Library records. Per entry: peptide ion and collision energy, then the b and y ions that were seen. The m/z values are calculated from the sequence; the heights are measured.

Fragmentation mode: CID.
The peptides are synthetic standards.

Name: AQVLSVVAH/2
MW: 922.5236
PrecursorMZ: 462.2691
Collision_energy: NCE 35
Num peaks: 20
156.077 2 y1
200.103 58 b2
213.129 1 y4^2
227.114 3 y2
256.645 1 y5^2
299.171 41 b3
313.187 1 y6^2
326.182 9 y3
362.721 1 y7^2
412.255 16 b4
425.251 11 y4
426.751 5 y8^2
499.287 5 b5
512.283 43 y5
598.356 3 b6
625.367 82 y6
697.424 1 b7
724.435 100 y7
768.461 1 b8
852.494 1 y8

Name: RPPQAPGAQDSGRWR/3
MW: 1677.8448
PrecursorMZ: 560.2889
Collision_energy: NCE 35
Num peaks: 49
175.119 5 y1
176.111 1 b3^2
181.103 1 y2^2
240.140 2 b4^2
254.161 3 b2
259.153 1 y3^2
275.658 2 b5^2
287.664 3 y4^2
324.185 2 b6^2
331.180 98 y5^2
351.214 1 b3
352.696 3 b7^2
361.198 8 y2
388.214 10 b8^2
388.694 10 y6^2
452.243 7 b9^2
452.723 7 y7^2
479.272 10 b4
488.241 6 y8^2
509.757 3 b10^2
516.752 8 y9^2
517.299 8 y3
550.310 59 b5
553.273 16 b11^2
565.279 3 y10^2
574.321 3 y4
581.784 2 b12^2
600.797 10 y11^2
647.362 7 b6
659.834 22 b13^2
661.353 11 y5
664.826 8 y12^2
704.384 13 b7
713.353 22 y13^2
752.874 30 b14^2
761.879 100 y14^2
775.421 16 b8
776.380 7 y6
903.480 3 b9
904.438 2 y7
975.476 1 y8
1018.506 35 b10
1032.497 1 y9
1105.538 1 b11
1129.550 1 y10
1162.560 1 b12
1200.587 1 y11
1328.645 1 y12
1425.698 1 y13

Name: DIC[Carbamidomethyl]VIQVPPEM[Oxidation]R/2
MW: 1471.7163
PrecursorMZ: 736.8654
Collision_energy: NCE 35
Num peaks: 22
229.118 1 b2
322.154 1 y2
389.149 2 b3
451.197 1 y3
488.217 7 b4
493.260 1 y8^2
548.250 3 y4
601.301 14 b5
622.810 4 y10^2
645.302 100 y5
679.352 1 y11^2
729.360 1 b6
744.371 7 y6
828.428 82 b7
872.429 10 y7
925.481 3 b8
985.514 6 y8
1022.534 1 b9
1084.582 1 y9
1151.577 1 b10
1244.613 1 y10
1298.612 1 b11

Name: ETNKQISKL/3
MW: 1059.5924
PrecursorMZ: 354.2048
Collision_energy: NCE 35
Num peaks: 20
132.102 1 y1
174.118 2 y3^2
230.660 12 y4^2
231.098 12 b2
237.121 1 b4^2
260.197 4 y2
294.689 10 y5^2
301.151 1 b5^2
345.140 2 b3
347.229 100 y3
358.737 4 y6^2
401.209 1 b7^2
415.758 10 y7^2
460.313 47 y4
465.256 2 b8^2
466.282 2 y8^2
473.235 6 b4
588.372 1 y5
601.294 1 b5
801.410 1 b7

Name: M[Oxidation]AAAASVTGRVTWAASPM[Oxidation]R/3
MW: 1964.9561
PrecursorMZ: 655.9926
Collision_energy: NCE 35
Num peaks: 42
210.107 1 y3^2
219.080 11 b2
289.142 1 y5^2
290.117 11 b3
322.154 2 y2
361.154 13 b4
417.700 5 y7^2
419.207 9 y3
432.191 8 b5
466.735 9 b10^2
468.224 3 y8^2
506.239 20 y4
516.269 13 b11^2
519.223 7 b6
566.793 19 b12^2
577.276 37 y5
618.292 20 b7
624.319 32 y11^2
648.313 23 y6
659.832 4 b13^2
674.843 24 y12^2
695.351 35 b14^2
719.339 6 b8
724.377 17 y13^2
730.869 24 b15^2
767.893 50 y14^2
774.385 15 b16^2
776.361 8 b9
803.412 60 y15^2
822.912 6 b17^2
834.393 20 y7
838.930 100 y16^2
874.449 43 y17^2
909.968 12 y18^2
932.462 1 b10
935.440 10 y8
1031.530 4 b11
1034.509 2 y9
1132.578 6 b12
1190.610 1 y10
1247.631 1 y11
1547.763 1 b16

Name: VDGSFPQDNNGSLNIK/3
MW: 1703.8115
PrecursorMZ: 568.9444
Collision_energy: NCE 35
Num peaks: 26
215.103 2 b2
244.166 5 y4^2
260.197 8 y2
272.124 5 b3
316.192 6 y6^2
359.156 6 b4
430.235 57 y8^2
487.324 9 y4
506.225 9 b5
574.356 4 y5
600.304 6 y11^2
603.277 1 b6
631.377 3 y6
673.839 8 y12^2
717.355 9 y13^2
731.336 15 b7
745.420 8 y7
745.865 8 y14^2
803.379 5 y15^2
846.363 100 b8
859.463 33 y8
960.406 23 b9
974.490 4 y9
1074.449 2 b10
1102.549 1 y10
1199.601 1 y11

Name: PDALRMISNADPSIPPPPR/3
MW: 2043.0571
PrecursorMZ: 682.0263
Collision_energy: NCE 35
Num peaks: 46
213.087 1 b2
233.642 2 y4^2
272.172 1 y2
277.158 1 b5^2
282.169 27 y5^2
284.124 5 b3
338.711 1 y6^2
342.679 1 b6^2
369.224 4 y3
382.227 1 y7^2
397.208 1 b4
399.221 2 b7^2
430.753 19 y8^2
466.277 8 y4
488.267 2 y9^2
499.758 4 b9^2
535.277 3 b10^2
553.309 3 b5
563.330 100 y5
592.790 36 b11^2
624.323 6 y12^2
641.316 5 b12^2
676.414 6 y6
741.375 47 b14^2
746.385 3 y14^2
763.446 4 y7
789.901 3 b15^2
797.434 5 b7
824.435 2 y15^2
838.427 2 b16^2
860.499 16 y8
880.977 2 y16^2
884.466 3 b8
916.496 4 y17^2
935.480 3 b18^2
974.009 2 y18^2
975.526 3 y9
998.509 2 b9
1046.563 2 y10
1069.546 2 b10
1160.606 1 y11
1184.573 14 b11
1247.638 1 y12
1281.626 1 b12
1368.658 1 b13
1481.742 9 b14

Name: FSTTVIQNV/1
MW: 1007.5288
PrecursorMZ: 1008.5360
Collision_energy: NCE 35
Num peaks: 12
336.155 5 b3
360.188 26 y3
437.203 2 b4
473.272 78 y4
536.271 45 b5
572.340 15 y5
649.356 56 b6
673.388 14 y6
774.436 18 y7
777.414 81 b7
861.468 5 y8
891.457 100 b8

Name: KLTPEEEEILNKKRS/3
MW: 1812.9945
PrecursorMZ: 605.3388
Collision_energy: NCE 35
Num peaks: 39
172.121 1 b3^2
242.186 3 b2
262.151 2 y2
285.168 1 b5^2
316.696 2 y5^2
343.234 4 b3
373.238 3 y6^2
390.246 6 y3
414.211 1 b7^2
429.780 14 y7^2
440.287 1 b4
478.732 1 b8^2
494.301 6 y8^2
518.341 6 y4
535.274 2 b9^2
558.822 4 y9^2
569.329 4 b5
591.816 3 b10^2
623.344 6 y10^2
632.384 11 y5
687.865 4 y11^2
698.372 1 b6
736.391 86 y12^2
745.468 8 y6
776.933 2 b13^2
786.915 100 y13^2
827.415 2 b7
843.457 87 y14^2
858.552 3 y7
956.457 6 b8
987.595 2 y8
1069.541 2 b9
1116.637 1 y9
1182.625 1 b10
1245.680 1 y10
1296.668 1 b11
1374.722 1 y11
1424.763 1 b12
1471.775 1 y12

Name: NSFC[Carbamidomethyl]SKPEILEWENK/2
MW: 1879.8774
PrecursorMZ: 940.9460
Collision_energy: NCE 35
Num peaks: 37
261.156 1 y2
349.151 8 b3
390.198 2 y3
411.184 1 b7^2
466.248 1 y7^2
509.181 3 b4
530.769 1 y8^2
532.247 1 b9^2
576.278 18 y4
579.295 1 y9^2
596.213 4 b5
643.343 1 y10^2
653.311 1 b11^2
705.320 10 y5
724.308 6 b6
746.350 1 b12^2
766.874 8 y12^2
810.872 3 b13^2
818.404 16 y6
821.361 2 b7
840.409 21 y13^2
867.893 4 b14^2
883.925 10 y14^2
931.488 48 y7
950.404 2 b8
1060.531 3 y8
1063.488 10 b9
1157.584 100 y9
1176.572 12 b10
1285.679 9 y10
1305.614 24 b11
1372.711 17 y11
1491.694 9 b12
1532.741 9 y12
1620.736 11 b13
1679.810 2 y13
1734.779 3 b14